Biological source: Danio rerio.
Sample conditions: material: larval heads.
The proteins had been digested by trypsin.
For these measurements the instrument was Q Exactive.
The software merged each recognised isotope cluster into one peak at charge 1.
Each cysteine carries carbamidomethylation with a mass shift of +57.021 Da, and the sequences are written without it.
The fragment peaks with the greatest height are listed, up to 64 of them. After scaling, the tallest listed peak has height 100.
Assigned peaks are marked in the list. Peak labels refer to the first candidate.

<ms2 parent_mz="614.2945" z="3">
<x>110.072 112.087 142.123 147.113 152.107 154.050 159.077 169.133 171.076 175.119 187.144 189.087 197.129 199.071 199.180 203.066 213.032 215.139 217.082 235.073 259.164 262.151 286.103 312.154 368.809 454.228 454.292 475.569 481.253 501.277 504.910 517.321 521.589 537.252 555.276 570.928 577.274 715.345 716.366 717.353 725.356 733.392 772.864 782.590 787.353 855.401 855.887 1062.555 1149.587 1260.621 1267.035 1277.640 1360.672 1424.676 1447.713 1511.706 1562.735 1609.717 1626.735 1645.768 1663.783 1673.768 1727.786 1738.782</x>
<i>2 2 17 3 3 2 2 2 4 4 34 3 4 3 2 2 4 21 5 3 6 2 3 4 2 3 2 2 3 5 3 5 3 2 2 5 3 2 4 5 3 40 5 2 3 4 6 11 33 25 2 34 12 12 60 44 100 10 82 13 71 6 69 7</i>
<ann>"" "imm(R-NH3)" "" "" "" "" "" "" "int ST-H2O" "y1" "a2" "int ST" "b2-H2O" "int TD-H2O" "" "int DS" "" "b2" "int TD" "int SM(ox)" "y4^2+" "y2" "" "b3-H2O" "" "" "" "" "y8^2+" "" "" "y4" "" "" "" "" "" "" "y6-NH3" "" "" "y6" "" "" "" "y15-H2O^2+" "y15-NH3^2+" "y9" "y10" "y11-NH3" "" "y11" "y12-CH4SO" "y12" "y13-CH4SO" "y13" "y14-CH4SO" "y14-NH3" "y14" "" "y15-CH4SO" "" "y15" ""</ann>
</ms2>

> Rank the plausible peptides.
- ITDSM(ox)QSTLDSEVRSR: very high, 99%

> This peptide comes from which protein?
Myosin, heavy polypeptide 1.2, skeletal muscle (myhz1.2, A0A8M9QEC8), residues 1595 to 1610; number of other genes with the same peptide: 1.

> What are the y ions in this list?
y1, y2, y4, y6, y8, y9, y10, y11, y12, y13, y14 and y15.

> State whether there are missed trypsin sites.
1, on the C-terminal side of R14.